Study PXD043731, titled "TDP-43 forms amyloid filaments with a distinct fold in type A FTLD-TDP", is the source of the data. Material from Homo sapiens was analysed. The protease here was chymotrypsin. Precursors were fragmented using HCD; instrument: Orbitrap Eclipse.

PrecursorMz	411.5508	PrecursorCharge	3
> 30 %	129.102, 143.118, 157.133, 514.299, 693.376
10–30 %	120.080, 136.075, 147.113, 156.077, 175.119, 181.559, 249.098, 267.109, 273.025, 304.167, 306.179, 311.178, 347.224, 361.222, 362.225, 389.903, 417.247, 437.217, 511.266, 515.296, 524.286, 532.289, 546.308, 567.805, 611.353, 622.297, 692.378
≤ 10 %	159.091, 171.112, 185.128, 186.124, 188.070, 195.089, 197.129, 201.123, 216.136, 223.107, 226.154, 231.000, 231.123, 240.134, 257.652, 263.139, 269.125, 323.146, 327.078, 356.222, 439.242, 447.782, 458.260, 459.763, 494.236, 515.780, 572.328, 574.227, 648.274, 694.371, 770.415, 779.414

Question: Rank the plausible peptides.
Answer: {"GLEHGQPPIER": 0.99}

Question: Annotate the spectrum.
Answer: {"143.118": "a2", "171.112": "b2", "175.119": "y1", "257.652": "y4++", "304.167": "y2", "306.179": "y5++", "323.146": "int HGQ", "417.247": "y3", "437.217": "b4", "494.236": "b5", "514.299": "y4", "611.353": "y5", "622.297": "b6", "779.414": "y7-NH3"}

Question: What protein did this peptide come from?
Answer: Ubiquitin carboxyl-terminal hydrolase 11 (USP11, P51784), residues 171 to 181.

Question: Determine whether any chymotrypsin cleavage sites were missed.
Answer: 1; cleavage was missed after L2.

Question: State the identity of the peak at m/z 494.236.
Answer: It is b5 at m/z 494.236: the first 5 residues (GLEHG), charge 1+.

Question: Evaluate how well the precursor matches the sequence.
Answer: The deviation from the calculated m/z of 411.5509 is -0.3 ppm.